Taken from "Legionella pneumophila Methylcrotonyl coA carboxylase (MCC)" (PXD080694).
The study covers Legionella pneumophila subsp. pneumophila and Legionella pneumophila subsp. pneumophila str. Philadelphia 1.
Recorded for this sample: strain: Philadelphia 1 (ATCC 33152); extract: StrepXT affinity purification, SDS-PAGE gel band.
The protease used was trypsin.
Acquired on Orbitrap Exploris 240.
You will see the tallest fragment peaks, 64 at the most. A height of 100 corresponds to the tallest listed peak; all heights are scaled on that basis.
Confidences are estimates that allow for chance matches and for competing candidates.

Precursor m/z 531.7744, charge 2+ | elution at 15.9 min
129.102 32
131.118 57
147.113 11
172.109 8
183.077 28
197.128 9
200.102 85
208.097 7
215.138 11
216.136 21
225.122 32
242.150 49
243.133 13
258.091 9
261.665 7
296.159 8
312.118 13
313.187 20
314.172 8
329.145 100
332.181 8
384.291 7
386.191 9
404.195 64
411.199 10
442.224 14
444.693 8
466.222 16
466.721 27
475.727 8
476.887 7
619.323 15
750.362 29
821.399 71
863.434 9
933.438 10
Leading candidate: LQAMSKPC(+57.02)K (confident)
Formula: C44H79N13O13S2
Theoretical neutral mass: 1061.5362 Da
Error: -1.8 ppm
Share of listed intensity explained: 58%
Backbone bonds with an ion: 5 of 8
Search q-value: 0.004
From protein: Chaperonin GroEL (groEL, Q5ZXP3)
Location: 130-138
Protein's organism: Legionella pneumophila
Neutral mass: 1061.534 Da
Order not shown by the fragments: L1-Q2, S5-K6, P7-C8
Fragment annotation: 129.102 (y1-H2O), 147.113 (y1), 172.109 (QA-CO internal), 200.102 (QA internal), 216.136 (SK internal), 225.122 (b2-NH3), 242.150 (b2), 258.091 (PC(+57.02) internal), 296.159 (b3-NH3), 313.187 (b3), 404.195 (y3), 411.199 (y7(2+)), 466.721 (y8-NH3(2+)), 619.323 (y5), 750.362 (y6), 821.399 (y7)